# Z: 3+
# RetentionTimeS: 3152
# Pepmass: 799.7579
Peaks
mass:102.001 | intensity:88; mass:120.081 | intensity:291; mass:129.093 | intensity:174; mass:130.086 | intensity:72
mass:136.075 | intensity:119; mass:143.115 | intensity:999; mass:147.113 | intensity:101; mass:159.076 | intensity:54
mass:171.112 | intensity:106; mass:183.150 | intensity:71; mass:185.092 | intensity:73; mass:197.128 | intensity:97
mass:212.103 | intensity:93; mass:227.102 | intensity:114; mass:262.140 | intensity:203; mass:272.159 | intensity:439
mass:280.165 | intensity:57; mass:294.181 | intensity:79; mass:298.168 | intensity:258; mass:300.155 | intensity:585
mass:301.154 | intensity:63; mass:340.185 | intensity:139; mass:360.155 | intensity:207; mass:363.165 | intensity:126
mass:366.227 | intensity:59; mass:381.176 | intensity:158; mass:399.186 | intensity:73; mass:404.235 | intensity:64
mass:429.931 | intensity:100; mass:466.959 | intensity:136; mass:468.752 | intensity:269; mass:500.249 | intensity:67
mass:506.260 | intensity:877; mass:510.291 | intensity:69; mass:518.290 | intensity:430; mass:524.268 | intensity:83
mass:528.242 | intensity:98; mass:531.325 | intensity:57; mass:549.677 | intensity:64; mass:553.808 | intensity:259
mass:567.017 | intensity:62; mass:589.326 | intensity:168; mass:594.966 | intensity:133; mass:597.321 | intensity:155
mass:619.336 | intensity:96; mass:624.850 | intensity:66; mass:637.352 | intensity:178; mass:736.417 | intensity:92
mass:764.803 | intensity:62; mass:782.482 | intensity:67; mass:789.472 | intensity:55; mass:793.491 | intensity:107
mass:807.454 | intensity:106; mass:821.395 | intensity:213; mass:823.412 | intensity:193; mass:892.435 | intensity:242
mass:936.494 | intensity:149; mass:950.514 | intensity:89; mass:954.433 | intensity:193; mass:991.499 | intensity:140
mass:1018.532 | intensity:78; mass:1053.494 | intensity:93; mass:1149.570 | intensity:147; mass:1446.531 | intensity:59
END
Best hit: (cam)-IEPLSPELVAAASAVADSLPFDK (75%); or IE(cam)PLSPELVAAASAVADSLPFDK (10%)
The fragments leave the site open.
Source protein: Small ribosomal subunit protein mS31 (MRPS31, Q92665)
Annotation for the leading candidate:
120.081  imm F
130.086  y(1)-NH3+
143.115  a(1)+
147.113  y(1)+
159.076  int(AS)
171.112  b(1)+
185.092  int(SP)
227.102  int(EP)
262.140  y(2)+
272.159  a(2)+
300.155  b(2)+
340.185  int(EPL)
360.155  int(PFD)
506.260  y(4)+
510.291  b(4)+
524.268  int(PLSPE)
597.321  b(5)+
619.336  y(5)+
637.352  int(PLSPEL)
821.395  y(7)+
823.412  b(7)+
892.435  y(8)+
936.494  b(8)+
991.499  y(9)+
1149.570  y(11)+

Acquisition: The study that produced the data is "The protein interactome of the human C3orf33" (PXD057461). Species sampled: Homo sapiens. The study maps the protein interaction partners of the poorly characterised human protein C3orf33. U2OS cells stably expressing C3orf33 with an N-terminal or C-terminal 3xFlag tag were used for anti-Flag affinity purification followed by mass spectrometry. RIPA/IP buffer lysis, anti-Flag M2 magnetic bead pull-down, 3xFlag peptide elution, reduction, alkylation, trypsin digestion, C18 desalting; LC-MS/MS on Q Exactive. Sample conditions: strain: U2OS; material: cells; genotype: stable expression of 3xFlag-tagged C3orf33; treatment: anti-Flag affinity purification; medium: DMEM high glucose with 10% FBS; extract: anti-Flag bead eluate (3xFlag peptide competition). The sample was digested using trypsin. The instrument in this experiment was Q Exactive.